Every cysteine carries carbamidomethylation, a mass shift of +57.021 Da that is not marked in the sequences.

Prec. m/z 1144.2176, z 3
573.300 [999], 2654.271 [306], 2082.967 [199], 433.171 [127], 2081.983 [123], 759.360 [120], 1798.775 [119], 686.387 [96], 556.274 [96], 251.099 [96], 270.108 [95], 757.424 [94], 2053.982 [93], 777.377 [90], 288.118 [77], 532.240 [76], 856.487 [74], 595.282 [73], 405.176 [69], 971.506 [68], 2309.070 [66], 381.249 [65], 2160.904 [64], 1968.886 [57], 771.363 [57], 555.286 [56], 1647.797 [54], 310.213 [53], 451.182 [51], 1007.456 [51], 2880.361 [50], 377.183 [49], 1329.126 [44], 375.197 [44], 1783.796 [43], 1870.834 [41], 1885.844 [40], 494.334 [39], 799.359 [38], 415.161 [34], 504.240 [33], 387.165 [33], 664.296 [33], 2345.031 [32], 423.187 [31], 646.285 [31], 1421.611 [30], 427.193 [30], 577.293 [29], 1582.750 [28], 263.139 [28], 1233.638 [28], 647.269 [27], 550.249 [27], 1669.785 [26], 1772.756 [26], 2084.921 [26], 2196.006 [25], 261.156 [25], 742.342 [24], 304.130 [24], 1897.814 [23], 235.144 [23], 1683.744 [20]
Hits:
1. EASYVNIPVIALCDTDSPTEYVDVAIPTNNK and a sodium ion in place of a proton (+21.982 Da), position not fixed by the fragments (0.90)
Protein: Small ribosomal subunit protein uS2 (RPS0, A0A2J8CH84)
Position in protein: 138-168
Precursor neutral mass: 3429.631 Da
Peak identities: int. YV-CO at 235.14, int. SY at 251.10, y(2) at 261.16, int. YV at 263.14, b(3)-H2O at 270.11, b(3) at 288.12, int. IPV at 310.21, y(3) at 375.20, int. YVN at 377.18, int. PVIA at 381.25, a(4) at 423.19, int. PTNN at 427.19, b(4)-H2O at 433.17, b(4) at 451.18, int. PVIAL at 494.33, b(5)-H2O at 532.24, b(5) at 550.25, y(5)-H2O at 555.29, y(5)-NH3 at 556.27, y(5) at 573.30, b(6)-H2O at 646.29, b(6)-NH3 at 647.27, b(6) at 664.30, y(6) at 686.39, y(7) at 757.42, b(7)-H2O at 759.36, b(7) at 777.38, y(8) at 856.49, y(9) at 971.51, y(11) at 1233.64, y(15) at 1647.80, b(16) at 1783.80, b(17) at 1870.83, y(17) at 1885.84, y(19) at 2160.90, y(21) at 2345.03, y(24) at 2654.27

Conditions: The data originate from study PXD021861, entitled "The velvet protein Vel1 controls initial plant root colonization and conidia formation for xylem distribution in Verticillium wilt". Biological source: Verticillium dahliae JR2. Experimental condition: strain: JR2; material: mycelium; medium: potato dextrose medium; time: 72 h growth; extract: GFP-Trap affinity pull-down. The protease here was trypsin. Data were collected on Q Exactive HF. Multiply charged fragments may be listed at their singly charged m/z, since the data were charge-deconvoluted.